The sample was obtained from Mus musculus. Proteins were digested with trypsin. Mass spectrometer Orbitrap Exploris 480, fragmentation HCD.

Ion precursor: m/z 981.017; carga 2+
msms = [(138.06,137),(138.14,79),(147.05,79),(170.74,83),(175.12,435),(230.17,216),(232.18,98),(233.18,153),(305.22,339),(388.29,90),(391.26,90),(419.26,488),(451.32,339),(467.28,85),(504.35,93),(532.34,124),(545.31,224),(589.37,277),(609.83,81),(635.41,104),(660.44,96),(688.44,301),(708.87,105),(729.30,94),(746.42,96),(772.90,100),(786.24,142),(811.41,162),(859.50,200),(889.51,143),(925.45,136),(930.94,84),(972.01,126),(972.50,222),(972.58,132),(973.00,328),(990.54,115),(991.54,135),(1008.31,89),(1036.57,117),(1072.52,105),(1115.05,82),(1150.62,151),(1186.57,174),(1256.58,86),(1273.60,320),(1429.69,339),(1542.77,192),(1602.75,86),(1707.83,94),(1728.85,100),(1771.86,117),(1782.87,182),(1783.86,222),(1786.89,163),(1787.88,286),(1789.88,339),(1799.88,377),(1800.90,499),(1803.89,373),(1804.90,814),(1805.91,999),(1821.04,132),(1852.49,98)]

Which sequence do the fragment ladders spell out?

Precursor (2+) at m/z 981.017: neutral mass 1960.019 Da.

Reading from the C-terminal end, the y series starts at water plus a proton (19.018):
y1 175.12: +156.10 = R
y? 545.31: +370.19 = an open gap
y? 811.41: +266.10 = perhaps E + H (order unknown)
y? 925.45: +114.04 = N
y? 1072.52: +147.07 = F
y? 1186.57: +114.05 = N
y? 1273.60: +87.03 = S
y? 1429.69: +156.09 = perhaps R, or G + V (order unknown)
y? 1542.77: +113.08 = L/I
Intact peptide (MH+) less the final y ion: 418.26 = N with the terminal +304.21

Series: b; read from: N-terminus; start: a proton (1.007):
b1 419.26: +418.25 = N with the terminal +304.21
b2 532.34: +113.08 = L/I
b3 589.37: +57.03 = G
b4 688.44: +99.07 = V
b6 889.51: +201.07 = perhaps N + S (order unknown)
b8 1150.62: +261.11 = perhaps F + N (order unknown)

Reading, N- to C-terminus: (tmtpro)-NLGVSNFN[266.10 Da][370.19 Da]R (unresolved stretches are given as masses). Any L could be I.

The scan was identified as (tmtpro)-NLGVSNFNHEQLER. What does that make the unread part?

266.10 = HE (calculated 266.102)
370.19 = QLE (calculated 370.185)
Total: 1960.009 Da calculated, 1960.019 Da from the precursor.

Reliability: 0.99
Fragment ions: 175.12 -> y1, 305.22 -> whole tag, 391.26 -> a1, 419.26 -> b1, 504.35 -> a2, 532.34 -> b2, 545.31 -> y4, 589.37 -> b3, 660.44 -> a4, 688.44 -> b4, 708.87 -> b10^2, 772.90 -> b11^2, 811.41 -> y6, 889.51 -> b6, 925.45 -> y7, 972.01 -> precursor-H2O^2, 972.50 -> precursor-NH3^2, 973.00 -> precursor-NH3^2 isotope, 1072.52 -> y8, 1150.62 -> b8, 1186.57 -> y9, 1256.58 -> y10-NH3, 1273.60 -> y10, 1429.69 -> y12, 1542.77 -> y13